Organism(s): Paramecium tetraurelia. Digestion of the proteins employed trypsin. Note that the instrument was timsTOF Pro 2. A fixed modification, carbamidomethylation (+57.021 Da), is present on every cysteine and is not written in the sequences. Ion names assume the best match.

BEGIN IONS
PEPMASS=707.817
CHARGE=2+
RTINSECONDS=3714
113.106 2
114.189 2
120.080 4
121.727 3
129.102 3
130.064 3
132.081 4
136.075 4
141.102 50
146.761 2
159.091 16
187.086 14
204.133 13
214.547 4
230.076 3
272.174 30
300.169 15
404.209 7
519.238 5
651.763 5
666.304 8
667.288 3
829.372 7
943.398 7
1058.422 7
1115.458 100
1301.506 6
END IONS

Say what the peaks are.
204.133 -> y2; 404.209 -> y4; 519.238 -> y5; 666.304 -> y6; 829.372 -> y7; 1115.458 -> y10; 300.169 -> b2; 129.102 -> y1-H2O; 272.174 -> a2; 230.076 -> int(DN); 120.080 -> immonium F; 136.075 -> immonium Y; 159.091 -> immonium W

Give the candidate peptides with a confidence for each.
LWGDNYFDAEGK (0.99)